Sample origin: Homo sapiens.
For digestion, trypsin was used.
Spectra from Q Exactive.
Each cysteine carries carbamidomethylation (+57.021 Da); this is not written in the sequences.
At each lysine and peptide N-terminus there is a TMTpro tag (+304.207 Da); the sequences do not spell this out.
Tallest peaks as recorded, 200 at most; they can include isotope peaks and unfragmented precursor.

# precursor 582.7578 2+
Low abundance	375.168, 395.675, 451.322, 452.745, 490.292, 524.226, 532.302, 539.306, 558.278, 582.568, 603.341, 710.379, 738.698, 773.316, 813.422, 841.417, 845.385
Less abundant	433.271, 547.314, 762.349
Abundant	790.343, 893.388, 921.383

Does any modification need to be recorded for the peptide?
Yes, modified as follows: phosphorylation on Y4.

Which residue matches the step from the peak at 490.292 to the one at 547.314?
Gap 57.022: glycine (G), residue mass 57.021.

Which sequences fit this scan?
QGGY(ph)MPQ, secure

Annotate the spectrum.
m/z 375.168: y(3)
m/z 433.271: b(1)
m/z 490.292: b(2)
m/z 547.314: b(3)
m/z 762.349: a(4)
m/z 773.316: b(4)-NH3
m/z 790.343: b(4)
m/z 893.388: a(5)
m/z 921.383: b(5)

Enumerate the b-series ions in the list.
b1, b2, b3, b4 and b5.

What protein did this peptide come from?
Interleukin-6 receptor subunit beta (IL6ST, P40189), residues 912 to 918.